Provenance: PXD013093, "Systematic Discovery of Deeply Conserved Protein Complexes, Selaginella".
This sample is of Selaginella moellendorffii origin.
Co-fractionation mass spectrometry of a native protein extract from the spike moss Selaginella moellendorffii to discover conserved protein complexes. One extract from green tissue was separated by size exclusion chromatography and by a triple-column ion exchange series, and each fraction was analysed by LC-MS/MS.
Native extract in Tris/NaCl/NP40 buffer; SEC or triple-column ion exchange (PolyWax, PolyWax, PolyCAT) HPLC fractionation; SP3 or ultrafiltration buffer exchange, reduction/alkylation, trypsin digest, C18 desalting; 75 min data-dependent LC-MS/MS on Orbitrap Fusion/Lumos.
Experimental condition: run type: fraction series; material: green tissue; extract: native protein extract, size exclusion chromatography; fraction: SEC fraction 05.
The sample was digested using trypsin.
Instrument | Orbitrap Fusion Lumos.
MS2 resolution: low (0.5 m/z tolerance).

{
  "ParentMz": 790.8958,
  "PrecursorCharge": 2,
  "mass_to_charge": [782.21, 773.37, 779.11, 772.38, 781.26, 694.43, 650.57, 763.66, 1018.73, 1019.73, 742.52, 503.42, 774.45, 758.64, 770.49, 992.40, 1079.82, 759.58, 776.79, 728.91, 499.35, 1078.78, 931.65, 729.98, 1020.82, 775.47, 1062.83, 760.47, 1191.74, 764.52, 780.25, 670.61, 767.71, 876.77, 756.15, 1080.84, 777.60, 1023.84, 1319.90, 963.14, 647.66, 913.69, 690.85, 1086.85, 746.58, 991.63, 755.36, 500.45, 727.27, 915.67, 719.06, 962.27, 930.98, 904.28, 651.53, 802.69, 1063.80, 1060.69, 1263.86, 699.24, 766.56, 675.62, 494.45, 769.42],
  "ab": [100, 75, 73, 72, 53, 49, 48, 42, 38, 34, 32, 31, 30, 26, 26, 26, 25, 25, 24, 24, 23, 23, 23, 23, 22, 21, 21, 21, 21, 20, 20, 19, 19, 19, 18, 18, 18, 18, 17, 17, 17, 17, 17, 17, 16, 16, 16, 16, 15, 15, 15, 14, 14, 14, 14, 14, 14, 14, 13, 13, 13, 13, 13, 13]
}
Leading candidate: TESEEELLFLQSR
Reliability: 99%
Formula: C68H109N17O26
Calculated monoisotopic mass: 1579.7730 Da
Precursor error: +2.6 ppm
Share of listed intensity explained: 26%
Bonds covered: 7 of 12
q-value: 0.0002
Residues whose order the peaks leave open: T1-S3, S12-R13
Fragment matches:
- 782.21: precursor-H2O 2+
- 650.57: y5
- 763.66: y6
- 503.42: y4
- 1078.78: b9
- 931.65: b8
- 1191.74: b10
- 764.52: y6 iso1
- 876.77: y7
- 1319.90: b11
- 913.69: b8-H2O
- 746.58: y6-NH3
- 651.53: y5 iso1
- 1060.69: b9-H2O
- 1263.86: y10